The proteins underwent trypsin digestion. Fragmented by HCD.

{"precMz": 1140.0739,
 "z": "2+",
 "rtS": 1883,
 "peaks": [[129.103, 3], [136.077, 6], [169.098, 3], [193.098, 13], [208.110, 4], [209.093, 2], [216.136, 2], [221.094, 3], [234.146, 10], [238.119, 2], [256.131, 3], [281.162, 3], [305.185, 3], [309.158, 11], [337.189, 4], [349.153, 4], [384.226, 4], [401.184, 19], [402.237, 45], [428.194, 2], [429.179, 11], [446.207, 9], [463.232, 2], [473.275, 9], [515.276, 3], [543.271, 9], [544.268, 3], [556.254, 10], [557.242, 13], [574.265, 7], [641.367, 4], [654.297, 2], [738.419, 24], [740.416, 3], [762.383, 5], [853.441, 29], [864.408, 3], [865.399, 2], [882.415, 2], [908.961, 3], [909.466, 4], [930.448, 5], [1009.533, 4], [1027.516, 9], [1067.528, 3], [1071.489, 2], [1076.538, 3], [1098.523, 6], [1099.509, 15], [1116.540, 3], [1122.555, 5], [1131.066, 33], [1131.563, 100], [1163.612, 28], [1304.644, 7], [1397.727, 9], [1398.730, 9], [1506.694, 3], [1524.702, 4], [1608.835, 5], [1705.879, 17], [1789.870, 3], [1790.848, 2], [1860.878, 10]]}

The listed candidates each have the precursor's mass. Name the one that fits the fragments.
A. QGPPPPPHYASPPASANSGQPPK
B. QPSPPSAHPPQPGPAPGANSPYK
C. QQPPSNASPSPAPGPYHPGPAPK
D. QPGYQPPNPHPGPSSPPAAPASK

Candidate D: QPGYQPPNPHPGPSSPPAAPASK.

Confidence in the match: near certain
Interpreted peaks:
- 1131.563: prec-NH3^2+
- 402.237: y4
- 1131.066: prec-H2O^2+
- 853.441: y18^2+
- 1163.612: y13
- 738.419: y8
- 1705.879: y18
- 1099.509: b10-NH3
- 193.098: int GY-CO
- 557.242: b5-NH3
- 309.158: int PPN
- 429.179: b4-NH3
- 1860.878: b19-NH3
- 556.254: b5-H2O
- 234.146: y2
- 1398.730: y15 13C
- 446.207: b4
- 1027.516: y21^2+
- 1397.727: y15
- 473.275: y5
- 543.271: int PPNPH
- 574.265: b5
- 1098.523: b10-H2O
- 136.077: Imm-Y
- 930.448: b19-H2O^2+
- 1608.835: y17
- 208.110: b2-H2O
- 1524.702: b15-NH3
- 349.153: int GYQ
- 641.367: y7
- 909.466: y19-NH3^2+ 13C
- 337.189: int PPAA
- 384.226: y4-H2O
- 1009.533: y11
- 1067.528: y22-NH3^2+
- 1116.540: b10
- 221.094: int GY
- 908.961: y19-NH3^2+
- 169.098: int PA
- 305.185: y3
- 864.408: b8-H2O
- 256.131: int PAS
- 129.103: y1-H2O
- 216.136: y2-H2O
- 209.093: b2-NH3
- 428.194: b4-H2O
- 654.297: b6-NH3
- 882.415: b8
- 238.119: int PAS-H2O